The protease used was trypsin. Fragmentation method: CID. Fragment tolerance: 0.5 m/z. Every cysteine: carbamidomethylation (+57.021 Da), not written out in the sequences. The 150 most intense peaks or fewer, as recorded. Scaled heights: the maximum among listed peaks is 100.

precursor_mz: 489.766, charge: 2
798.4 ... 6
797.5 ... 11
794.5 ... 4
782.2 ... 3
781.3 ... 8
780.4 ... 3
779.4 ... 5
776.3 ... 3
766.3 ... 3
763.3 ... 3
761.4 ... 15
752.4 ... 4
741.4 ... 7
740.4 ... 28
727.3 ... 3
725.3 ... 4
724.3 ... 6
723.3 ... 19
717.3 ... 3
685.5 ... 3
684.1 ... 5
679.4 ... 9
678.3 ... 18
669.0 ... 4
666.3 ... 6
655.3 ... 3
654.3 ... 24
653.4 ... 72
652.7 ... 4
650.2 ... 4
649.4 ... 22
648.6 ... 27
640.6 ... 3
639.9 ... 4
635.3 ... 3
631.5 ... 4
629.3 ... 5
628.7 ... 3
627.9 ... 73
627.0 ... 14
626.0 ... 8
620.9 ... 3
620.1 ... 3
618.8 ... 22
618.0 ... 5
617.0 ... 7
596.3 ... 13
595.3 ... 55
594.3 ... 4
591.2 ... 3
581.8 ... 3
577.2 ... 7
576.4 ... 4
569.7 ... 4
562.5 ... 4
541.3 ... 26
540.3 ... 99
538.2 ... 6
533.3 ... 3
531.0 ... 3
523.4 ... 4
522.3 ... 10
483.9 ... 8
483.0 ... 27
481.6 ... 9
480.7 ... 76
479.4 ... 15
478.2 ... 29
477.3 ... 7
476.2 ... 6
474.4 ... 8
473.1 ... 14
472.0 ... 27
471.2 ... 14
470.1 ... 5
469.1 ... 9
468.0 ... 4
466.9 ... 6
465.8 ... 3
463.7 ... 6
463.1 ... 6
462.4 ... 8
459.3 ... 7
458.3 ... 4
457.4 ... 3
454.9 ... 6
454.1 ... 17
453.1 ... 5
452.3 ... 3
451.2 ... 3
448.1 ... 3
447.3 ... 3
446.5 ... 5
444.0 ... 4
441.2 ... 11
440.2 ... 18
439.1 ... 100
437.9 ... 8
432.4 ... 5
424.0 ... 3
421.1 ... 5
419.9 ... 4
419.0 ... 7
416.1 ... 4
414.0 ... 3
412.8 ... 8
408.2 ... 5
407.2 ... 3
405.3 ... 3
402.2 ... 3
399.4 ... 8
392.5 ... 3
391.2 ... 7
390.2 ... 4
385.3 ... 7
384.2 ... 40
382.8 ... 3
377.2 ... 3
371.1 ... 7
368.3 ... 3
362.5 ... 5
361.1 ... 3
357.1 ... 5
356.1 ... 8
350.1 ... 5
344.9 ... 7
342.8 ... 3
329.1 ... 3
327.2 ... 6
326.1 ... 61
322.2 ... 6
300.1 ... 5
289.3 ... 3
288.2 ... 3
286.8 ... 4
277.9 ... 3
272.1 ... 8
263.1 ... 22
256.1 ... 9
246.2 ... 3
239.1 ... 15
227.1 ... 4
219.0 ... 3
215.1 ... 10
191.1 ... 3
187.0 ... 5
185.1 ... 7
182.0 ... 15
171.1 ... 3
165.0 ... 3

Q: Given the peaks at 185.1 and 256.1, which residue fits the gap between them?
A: The match is alanine (A): gap 71.0, residue mass 71.0.

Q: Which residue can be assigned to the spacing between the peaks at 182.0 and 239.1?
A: gap=57.1; residue=glycine (G); residue mass=57.0

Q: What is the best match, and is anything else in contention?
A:
* AIAGAGVLSGY (99%)

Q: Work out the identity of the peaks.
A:
* 182.0 = y1
* 185.1 = b2
* 239.1 = y2
* 256.1 = b3
* 326.1 = y3
* 384.2 = b5
* 385.3 = b5 13C
* 439.1 = y4
* 440.2 = y4 13C
* 480.7 = precursor-H2O(2+)
* 522.3 = b7-H2O
* 523.4 = b7-H2O 13C
* 538.2 = y5
* 540.3 = b7
* 541.3 = b7 13C
* 595.3 = y6
* 596.3 = y6 13C
* 653.4 = b8
* 654.3 = b8 13C
* 666.3 = y7
* 723.3 = y8
* 724.3 = y8 13C
* 740.4 = b9
* 741.4 = b9 13C
* 779.4 = b10-H2O
* 780.4 = b10-H2O 13C
* 797.5 = b10
* 798.4 = b10 13C